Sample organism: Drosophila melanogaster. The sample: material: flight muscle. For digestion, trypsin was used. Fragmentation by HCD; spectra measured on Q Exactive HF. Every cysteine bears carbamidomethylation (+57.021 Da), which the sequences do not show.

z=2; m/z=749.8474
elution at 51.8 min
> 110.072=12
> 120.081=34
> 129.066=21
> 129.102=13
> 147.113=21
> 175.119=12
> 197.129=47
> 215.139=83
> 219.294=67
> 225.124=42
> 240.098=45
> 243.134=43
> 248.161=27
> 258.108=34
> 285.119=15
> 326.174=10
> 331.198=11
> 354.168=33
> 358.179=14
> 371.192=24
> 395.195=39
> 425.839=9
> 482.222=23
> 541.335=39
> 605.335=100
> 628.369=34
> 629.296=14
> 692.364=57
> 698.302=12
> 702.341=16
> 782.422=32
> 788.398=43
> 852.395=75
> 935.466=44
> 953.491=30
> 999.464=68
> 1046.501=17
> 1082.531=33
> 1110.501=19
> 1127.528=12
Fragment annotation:
y1	147.11
y2	248.16
y3	395.20
y5	605.34
y6	692.36
y7	852.40
y8	999.46
y9	1127.53
b2	243.13
y1-H2O	129.10
y3-CH4SO	331.20
y5-CH4SO	541.34
y6-CH4SO	628.37
y7-CH4SO	788.40
y8-CH4SO	935.47
y9-NH3	1110.50
b2-H2O	225.12
b3-H2O	354.17
b4-H2O	482.22
b5-H2O	629.30
a2	215.14
internal-EQ-H2O	240.10
internal-EQ	258.11
internal-PIM(+15.99)	358.18
internal-LEQ	371.19
F immonium	120.08
What it could be:
#1 ELEQFCSPIM(+15.99)TK (99%)
PTMs: oxidation on M10
Intensity explained: 75%
Bonds covered: 9 of 11
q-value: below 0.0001
From protein: Heat shock protein 68 (Hsp68, O97125)
Species: Drosophila melanogaster
Measured neutral mass: 1497.680 Da
Order taken from the database: E1-L2, P8-I9